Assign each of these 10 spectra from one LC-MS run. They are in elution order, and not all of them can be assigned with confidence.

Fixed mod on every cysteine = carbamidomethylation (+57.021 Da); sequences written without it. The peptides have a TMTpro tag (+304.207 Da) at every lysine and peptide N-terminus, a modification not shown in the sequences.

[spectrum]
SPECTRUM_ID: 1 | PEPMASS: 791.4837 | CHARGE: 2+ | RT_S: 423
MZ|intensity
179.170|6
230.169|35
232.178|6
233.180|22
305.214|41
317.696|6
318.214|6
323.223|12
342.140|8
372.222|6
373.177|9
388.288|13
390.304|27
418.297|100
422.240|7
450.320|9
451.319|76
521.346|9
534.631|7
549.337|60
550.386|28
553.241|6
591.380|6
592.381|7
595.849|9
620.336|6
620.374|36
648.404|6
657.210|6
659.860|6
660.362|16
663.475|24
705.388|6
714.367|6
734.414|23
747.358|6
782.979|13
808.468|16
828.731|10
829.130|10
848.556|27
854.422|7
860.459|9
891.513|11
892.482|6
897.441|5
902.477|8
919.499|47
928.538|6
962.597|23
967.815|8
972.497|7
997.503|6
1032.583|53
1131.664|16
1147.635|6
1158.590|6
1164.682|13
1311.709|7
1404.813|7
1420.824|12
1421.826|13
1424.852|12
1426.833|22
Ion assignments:
451.319: y1
550.386: y2
663.475: y3
848.556: y5
962.597: y6
1164.682: y8
418.297: b1
549.337: b2
620.374: b3
734.414: b4
919.499: b6
1032.583: b7
1131.664: b8
1147.635: y8-NH3
902.477: b6-NH3
390.304: a1
521.346: a2
592.381: a3
782.979: p-NH3²⁺
305.214: whole tag
Possible identities:
1. LMANGQLVK, 99%
Molecular formula: C58[13C]14H126N14[15N]4O18S; Calculated monoisotopic mass: 1580.9569 Da

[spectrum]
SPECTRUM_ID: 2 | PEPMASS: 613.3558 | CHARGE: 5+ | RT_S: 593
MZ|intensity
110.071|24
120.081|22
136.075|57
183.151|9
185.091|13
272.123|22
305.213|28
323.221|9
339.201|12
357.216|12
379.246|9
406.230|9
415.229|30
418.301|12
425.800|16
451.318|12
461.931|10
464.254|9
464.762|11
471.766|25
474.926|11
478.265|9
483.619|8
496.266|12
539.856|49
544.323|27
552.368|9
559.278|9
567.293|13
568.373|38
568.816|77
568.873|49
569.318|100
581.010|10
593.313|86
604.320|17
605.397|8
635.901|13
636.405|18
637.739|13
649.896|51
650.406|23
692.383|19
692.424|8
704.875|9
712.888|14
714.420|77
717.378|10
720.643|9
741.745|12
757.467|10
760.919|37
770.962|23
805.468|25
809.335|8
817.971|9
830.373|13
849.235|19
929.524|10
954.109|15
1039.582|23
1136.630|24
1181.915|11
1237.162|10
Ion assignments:
496.266: y4
593.313: y5
692.383: y6
805.468: y7
471.766: y8²⁺
1039.582: y9
1136.630: y10
568.816: y10²⁺
760.919: y14²⁺
418.301: b1
425.800: b2²⁺
539.856: b4²⁺
568.373: b5²⁺
649.896: b6²⁺
714.420: b7²⁺
770.962: b8²⁺
185.091: internal PS
272.123: internal PSS
544.323: internal PPHLV
110.071: Imm-H
136.075: Imm-Y
305.213: whole tag
568.873: b5²⁺ 13C
569.318: y10²⁺ 13C
Possible identities:
1. IKLDGYELPSSLPPHLVPPSHR picked at isotope +2, 99%
Molecular formula: C129[13C]14H228N32[15N]4O37; Calculated monoisotopic mass: 3059.7417 Da; Organism: Homo sapiens

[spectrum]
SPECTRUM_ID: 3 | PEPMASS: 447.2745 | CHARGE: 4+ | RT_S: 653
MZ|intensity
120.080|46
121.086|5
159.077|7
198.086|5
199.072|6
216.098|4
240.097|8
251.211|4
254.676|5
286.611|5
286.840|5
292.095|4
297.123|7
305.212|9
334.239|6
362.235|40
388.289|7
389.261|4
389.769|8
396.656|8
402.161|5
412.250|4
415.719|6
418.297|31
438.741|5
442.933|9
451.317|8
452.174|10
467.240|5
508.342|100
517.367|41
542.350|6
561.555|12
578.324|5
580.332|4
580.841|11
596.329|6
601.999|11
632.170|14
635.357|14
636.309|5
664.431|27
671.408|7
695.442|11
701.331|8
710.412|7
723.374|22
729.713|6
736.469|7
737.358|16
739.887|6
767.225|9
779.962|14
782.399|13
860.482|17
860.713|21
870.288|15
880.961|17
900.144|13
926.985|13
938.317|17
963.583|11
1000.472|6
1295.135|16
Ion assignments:
451.317: y1
508.342: y2
254.676: y2²⁺
418.297: b1
517.367: b2
664.431: b3
963.583: b6
402.161: internal GEQS
120.080: Imm-F
305.212: whole tag
Possible identities:
1. LVFLGEQSVGK picked at isotope +1, 99%
Molecular formula: C70[13C]14H139N15[15N]4O22; Calculated monoisotopic mass: 1784.0693 Da

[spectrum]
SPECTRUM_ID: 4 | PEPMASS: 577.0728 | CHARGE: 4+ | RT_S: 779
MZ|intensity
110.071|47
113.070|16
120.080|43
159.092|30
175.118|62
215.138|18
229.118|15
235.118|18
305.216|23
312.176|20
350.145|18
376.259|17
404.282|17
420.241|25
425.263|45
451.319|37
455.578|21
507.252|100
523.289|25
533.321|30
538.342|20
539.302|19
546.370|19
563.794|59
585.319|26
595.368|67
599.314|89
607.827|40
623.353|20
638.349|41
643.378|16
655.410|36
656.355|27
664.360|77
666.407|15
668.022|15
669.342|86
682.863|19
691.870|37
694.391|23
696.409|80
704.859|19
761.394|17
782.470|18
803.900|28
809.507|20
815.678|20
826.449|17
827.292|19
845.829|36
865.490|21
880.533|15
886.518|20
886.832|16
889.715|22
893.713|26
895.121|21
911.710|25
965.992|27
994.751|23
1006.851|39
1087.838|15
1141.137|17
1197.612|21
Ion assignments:
175.118: y1
312.176: y2
425.263: y3
538.342: y4
595.368: y5
696.409: y6
880.533: y8
420.241: b1
533.321: b2
664.360: b3
507.252: b6²⁺
563.794: b7²⁺
1197.612: b8
599.314: b8²⁺
669.342: b9-NH3²⁺
704.859: b10-NH3²⁺
215.138: internal LT
229.118: internal DL
235.118: internal PH
350.145: internal PHD
110.071: Imm-H
Possible identities:
1. DLMPHDLAR[Deamidated]AALTGLLHR, 90%
Molecular formula: C95[13C]7H170N28[15N]2O28S; Calculated monoisotopic mass: 2304.2697 Da; Organism: Homo sapiens

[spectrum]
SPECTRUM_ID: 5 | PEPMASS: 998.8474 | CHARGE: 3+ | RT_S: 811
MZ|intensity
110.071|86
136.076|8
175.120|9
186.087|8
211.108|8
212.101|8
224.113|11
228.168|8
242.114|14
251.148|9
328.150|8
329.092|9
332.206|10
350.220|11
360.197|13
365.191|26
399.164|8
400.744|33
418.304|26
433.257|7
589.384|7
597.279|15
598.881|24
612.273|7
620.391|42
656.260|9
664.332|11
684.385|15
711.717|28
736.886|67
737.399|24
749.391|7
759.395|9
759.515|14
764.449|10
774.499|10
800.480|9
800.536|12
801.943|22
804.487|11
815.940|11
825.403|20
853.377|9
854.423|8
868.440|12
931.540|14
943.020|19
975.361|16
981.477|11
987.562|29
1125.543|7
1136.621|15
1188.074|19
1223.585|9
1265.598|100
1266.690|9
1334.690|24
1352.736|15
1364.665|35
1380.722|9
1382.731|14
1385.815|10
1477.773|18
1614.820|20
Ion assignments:
175.120: y1
749.391: y6
1125.543: y10
1265.598: y12
1364.665: y13
1477.773: y14
1614.820: y15
1188.074: y22²⁺
418.304: b1
620.391: b3
1266.690: b9
1380.722: b10
759.395: b11²⁺
815.940: b12²⁺
800.480: b5-H2O
1352.736: a10
242.114: internal S[Dehydrated]AT
350.220: internal HLV
365.191: internal LNH
110.071: Imm-H
136.076: Imm-Y
Possible identities:
1. LTTPTYGDLNHLVS[Dehydrated]ATMSGVTTCLR, 35%
2. something unlisted, 65%

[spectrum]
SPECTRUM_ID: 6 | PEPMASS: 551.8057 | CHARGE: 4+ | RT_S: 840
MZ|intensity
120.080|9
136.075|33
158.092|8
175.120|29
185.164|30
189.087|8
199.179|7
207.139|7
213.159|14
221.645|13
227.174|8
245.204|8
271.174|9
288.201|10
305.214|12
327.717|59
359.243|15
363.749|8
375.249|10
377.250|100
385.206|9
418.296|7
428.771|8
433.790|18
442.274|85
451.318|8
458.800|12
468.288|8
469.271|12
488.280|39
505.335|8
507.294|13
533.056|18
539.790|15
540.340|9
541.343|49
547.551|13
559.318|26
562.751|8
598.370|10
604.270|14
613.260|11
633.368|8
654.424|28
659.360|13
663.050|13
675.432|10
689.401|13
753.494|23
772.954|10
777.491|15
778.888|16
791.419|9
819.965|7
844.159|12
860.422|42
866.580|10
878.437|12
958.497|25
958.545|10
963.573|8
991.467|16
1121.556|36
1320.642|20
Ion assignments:
175.120: y1
288.201: y2
359.243: y3
488.280: y4
559.318: y5
791.419: y7
878.437: y8
562.751: y10²⁺
442.274: b1
541.343: b2
271.174: b2²⁺
654.424: b3
327.717: b3²⁺
753.494: b4
377.250: b4²⁺
866.580: b5
433.790: b5²⁺
598.370: b8²⁺
158.092: y1-NH3
860.422: y8-H2O
991.467: y9-H2O
604.270: y11-H2O²⁺
1320.642: y12-H2O
547.551: p-NH3⁴⁺
185.164: internal VL-CO
199.179: internal IL-CO
213.159: internal VL
227.174: internal IL
385.206: internal AEAL
136.075: Imm-Y
305.214: whole tag
Possible identities:
1. HVLVILTDMSS[Dehydrated]YAEALR, 45%
2. HVLVILTDMS[Dehydrated]SYAEALR, 45%
The site of the modification is ambiguous.

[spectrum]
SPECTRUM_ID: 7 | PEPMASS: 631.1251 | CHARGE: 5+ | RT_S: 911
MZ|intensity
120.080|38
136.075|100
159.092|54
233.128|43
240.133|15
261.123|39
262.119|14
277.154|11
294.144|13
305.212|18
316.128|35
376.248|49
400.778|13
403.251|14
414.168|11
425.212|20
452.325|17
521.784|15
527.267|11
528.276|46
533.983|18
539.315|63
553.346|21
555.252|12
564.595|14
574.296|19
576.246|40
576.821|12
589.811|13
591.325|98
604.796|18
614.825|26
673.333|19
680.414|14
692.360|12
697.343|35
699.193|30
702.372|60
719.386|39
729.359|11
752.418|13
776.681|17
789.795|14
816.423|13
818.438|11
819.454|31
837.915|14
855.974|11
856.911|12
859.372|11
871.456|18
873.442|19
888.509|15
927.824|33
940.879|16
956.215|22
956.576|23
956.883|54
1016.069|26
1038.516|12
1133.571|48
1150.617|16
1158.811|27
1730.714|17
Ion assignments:
591.325: y5
719.386: y6
818.438: y7
1133.571: y9
697.343: y11²⁺
376.248: b1
539.315: b2
702.372: b3
816.423: b4
873.442: b5
574.296: y5-NH3
425.212: internal NNPV
576.246: internal PYWE
120.080: Imm-F
136.075: Imm-Y
159.092: Imm-W
305.212: whole tag
Possible identities:
1. AYYNGISLFNNPVPYWEVQPATFR picked at isotope +1, 90%
Molecular formula: C144[13C]7H213N33[15N]2O39; Calculated monoisotopic mass: 3149.5935 Da; Organism: Homo sapiens

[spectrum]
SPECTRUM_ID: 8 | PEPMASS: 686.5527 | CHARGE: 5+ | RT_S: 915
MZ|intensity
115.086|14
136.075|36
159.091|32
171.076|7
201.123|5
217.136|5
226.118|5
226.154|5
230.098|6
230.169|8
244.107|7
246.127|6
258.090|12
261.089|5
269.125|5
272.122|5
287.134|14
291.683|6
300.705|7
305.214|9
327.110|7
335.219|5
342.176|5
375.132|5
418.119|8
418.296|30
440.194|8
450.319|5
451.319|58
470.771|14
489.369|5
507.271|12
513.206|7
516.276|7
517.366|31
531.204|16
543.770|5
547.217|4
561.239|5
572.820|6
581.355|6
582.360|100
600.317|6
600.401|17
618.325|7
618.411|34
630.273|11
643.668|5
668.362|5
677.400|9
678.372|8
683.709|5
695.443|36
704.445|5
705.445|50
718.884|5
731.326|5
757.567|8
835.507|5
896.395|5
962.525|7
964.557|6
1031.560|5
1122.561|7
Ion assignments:
451.319: y1
582.360: y2
291.683: y2²⁺
695.443: y3
418.296: b1
517.366: b2
618.411: b3
705.445: b4
962.525: b6
1122.561: b7
600.401: b3-H2O
489.369: a2
201.123: internal VT
244.107: internal GW
258.090: internal PC
261.089: internal ME
418.119: internal PCC
531.204: internal PCCI
630.273: internal PCCIV
136.075: Imm-Y
159.091: Imm-W
305.214: whole tag
Possible identities:
1. LVTSPCCIVTSTYGWTAN[Deamidated]MERIMK picked at isotope +1, 85%
2. LVTSPCCIVTSTYGWTANMERIMK picked at isotope +2, 5%
The extra dalton could be deamidation or an isotope peak.
Molecular formula: C137[13C]14H245N33[15N]4O44S4; Calculated monoisotopic mass: 3426.7305 Da; Organism: Homo sapiens

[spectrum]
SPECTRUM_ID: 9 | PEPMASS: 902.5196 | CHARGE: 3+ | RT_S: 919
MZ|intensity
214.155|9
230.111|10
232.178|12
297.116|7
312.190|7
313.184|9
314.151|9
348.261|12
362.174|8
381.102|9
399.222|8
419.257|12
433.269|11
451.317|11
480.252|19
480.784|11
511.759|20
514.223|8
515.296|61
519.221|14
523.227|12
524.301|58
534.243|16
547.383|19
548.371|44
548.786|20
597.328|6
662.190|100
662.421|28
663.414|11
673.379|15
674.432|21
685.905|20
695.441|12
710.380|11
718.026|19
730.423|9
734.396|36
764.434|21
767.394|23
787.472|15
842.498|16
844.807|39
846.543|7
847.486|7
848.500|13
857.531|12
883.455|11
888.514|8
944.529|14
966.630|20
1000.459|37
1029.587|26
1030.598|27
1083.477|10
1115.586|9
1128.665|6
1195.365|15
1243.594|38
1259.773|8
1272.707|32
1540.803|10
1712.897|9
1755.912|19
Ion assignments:
451.317: y1
548.371: y2
662.421: y3
846.543: y5
433.269: b1
734.396: b4
847.486: b5
1259.773: b9
1029.587: b7-H2O
1128.665: b8-H2O
764.434: b11-NH3²⁺
1030.598: b7-H2O 13C
Possible identities:
1. QVSDLISVLREAN[Deamidated]QAINPK picked at isotope +1, 60%
2. QVSDLISVLREANQ[Deamidated]AINPK picked at isotope +1, 20%
3. something unlisted, 20%

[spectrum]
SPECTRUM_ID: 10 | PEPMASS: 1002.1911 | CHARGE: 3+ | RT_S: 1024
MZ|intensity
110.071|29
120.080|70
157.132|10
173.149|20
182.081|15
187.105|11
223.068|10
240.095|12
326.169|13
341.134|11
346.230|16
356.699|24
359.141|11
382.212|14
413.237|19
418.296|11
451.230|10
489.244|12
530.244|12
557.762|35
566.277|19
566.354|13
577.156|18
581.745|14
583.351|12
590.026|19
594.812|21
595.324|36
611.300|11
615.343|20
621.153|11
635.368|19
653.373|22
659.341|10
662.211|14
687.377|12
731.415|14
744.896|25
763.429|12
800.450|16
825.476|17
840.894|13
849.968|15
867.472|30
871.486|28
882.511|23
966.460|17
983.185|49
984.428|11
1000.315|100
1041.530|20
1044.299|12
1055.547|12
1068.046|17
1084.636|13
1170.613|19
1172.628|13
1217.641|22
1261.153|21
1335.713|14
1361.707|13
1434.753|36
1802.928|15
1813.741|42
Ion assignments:
566.354: y2
653.373: y3
800.450: y4
871.486: y5
615.343: b2
825.476: b4
1335.713: b8
1434.753: b9
635.368: y3-H2O
1170.613: b7-H2O
326.169: internal PLD
359.141: internal CPT
413.237: internal EIVA
120.080: Imm-F
Possible identities:
1. FYPLDFTFVCPTEIVAFSDK, 90%
Molecular formula: C131[13C]14H212N24[15N]4O38S; Calculated monoisotopic mass: 3003.5589 Da; Organism: Homo sapiens

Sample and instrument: organism=Homo sapiens. The sample: run type: fraction series; material: spinal cord tissue; extract: high-pH reversed-phase peptide fraction; fraction: 25. Enzyme: trypsin. Fragmentation was carried out by HCD, with Orbitrap Astral as the instrument.